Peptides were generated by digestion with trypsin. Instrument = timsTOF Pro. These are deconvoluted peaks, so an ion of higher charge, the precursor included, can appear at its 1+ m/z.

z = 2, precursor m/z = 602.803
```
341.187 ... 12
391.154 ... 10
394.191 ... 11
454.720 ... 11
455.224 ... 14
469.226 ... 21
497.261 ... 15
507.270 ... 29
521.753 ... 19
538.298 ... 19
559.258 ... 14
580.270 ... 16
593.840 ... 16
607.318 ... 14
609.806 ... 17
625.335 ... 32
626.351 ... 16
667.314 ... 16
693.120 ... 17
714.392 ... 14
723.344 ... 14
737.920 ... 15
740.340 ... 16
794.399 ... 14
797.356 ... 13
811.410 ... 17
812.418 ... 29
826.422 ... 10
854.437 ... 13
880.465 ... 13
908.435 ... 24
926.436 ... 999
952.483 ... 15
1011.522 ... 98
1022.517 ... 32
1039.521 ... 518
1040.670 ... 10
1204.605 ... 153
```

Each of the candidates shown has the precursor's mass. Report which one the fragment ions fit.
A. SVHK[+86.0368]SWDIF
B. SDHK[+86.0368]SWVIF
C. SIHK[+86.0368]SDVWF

A; SVHK[+86.0368]SWDIF. Count of matched b and y ions: 8 for A, 2 for B and 1 for C.

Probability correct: 90%
Annotated peaks: {"y3+": 394.19, "b7-H2O++": 454.72, "b4+": 538.30, "y4+": 580.27, "b5-H2O+": 607.32, "b5+": 625.34, "y5+": 667.31, "b6+": 811.41, "b7-H2O+": 908.44, "b7+": 926.44, "a8+": 1011.52, "b8+": 1039.52, "precursor+": 1204.61}